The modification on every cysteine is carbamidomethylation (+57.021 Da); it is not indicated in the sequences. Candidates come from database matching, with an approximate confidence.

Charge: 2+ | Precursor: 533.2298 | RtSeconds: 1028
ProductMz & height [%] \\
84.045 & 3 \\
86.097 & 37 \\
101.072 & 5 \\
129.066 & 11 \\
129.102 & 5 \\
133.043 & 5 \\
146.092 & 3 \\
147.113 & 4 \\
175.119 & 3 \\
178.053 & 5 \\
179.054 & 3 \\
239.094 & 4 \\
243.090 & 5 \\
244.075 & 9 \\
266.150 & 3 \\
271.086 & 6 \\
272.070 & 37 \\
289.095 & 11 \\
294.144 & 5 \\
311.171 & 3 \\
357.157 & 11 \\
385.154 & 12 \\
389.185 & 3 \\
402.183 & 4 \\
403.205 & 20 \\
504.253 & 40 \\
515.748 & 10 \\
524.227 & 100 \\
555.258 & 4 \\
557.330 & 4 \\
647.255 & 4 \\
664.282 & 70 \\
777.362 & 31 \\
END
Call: QCICTGNGR (prob. 99%)
PTMs: only the fixed ones | Monoisotopic mass: 1064.4491 Da | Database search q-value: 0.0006 | Protein's organism: Homo sapiens | Observed mass: 1064.445 Da
Ion assignments: 175.12 y1 | 403.21 y4 | 504.25 y5 | 664.28 y6 | 777.36 y7 | 389.19 y7++ | 289.10 b2 | 402.18 b3 | 647.26 y6-NH3 | 271.09 b2-H2O | 272.07 b2-NH3 | 385.15 b3-NH3 | 101.07 a1 | 524.23 precursor-H2O++ | 84.05 imm(Q-NH3) | 86.10 imm(L/I) | 133.04 imm(C(cam))

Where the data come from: Biological source: Homo sapiens. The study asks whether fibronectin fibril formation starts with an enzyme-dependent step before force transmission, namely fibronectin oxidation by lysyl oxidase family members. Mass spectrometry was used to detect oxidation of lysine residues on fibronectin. The peptides result from digestion with trypsin. Ion dissociation was performed by HCD.